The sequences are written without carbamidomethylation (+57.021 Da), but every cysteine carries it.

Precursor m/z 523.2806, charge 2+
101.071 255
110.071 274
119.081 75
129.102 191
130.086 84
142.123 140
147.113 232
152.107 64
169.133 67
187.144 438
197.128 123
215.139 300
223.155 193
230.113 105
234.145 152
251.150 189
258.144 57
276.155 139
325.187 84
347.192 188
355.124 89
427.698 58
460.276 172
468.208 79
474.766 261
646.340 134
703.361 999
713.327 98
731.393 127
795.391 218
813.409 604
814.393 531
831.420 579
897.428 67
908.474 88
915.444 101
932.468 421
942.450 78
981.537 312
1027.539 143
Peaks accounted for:
y1	147.113
y2	276.155
y3	347.192
y4	460.276
y6	646.340
y7	703.361
y8	831.420
y9	932.468
b2	215.139
y1-H2O	129.102
y1-NH3	130.086
y2-H2O	258.144
y8-H2O	813.409
y8-NH3	814.393
y9-NH3	915.444
b2-H2O	197.128
b3-H2O	325.187
a2	187.144
int. TQ	230.113
Imm-Q	101.071
What it could be:
1. LTQGGELAEK	very strong, 99%
Modified residues: none
Molecular formula: C44H76N12O17
Explained intensity: 67%
Bonds covered: 8 of 9

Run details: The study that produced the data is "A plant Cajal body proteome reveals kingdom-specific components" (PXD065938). Sample organism: Nicotiana benthamiana. Formaldehyde-fixed leaves; FANS then FAPS of CoilinA-GFP particles, ultracentrifugation; or TurboID biotin labelling with streptavidin enrichment. SDS-PAGE in-gel digestion, C18 StageTips; nanoLC-MS/MS on Exploris 480 (top20 HCD) or Q Exactive HF (top7). Sample conditions: material: leaf nuclear fractions and isolated Cajal bodies; extract: fluorescence-activated sorted nuclei and particles, crosslink reversed; method: label-free, Orbitrap Exploris 480, top20 HCD; pooled peak list. Protease used: trypsin. Fragment peaks have been charge-reduced to 1+ wherever their charge could be determined.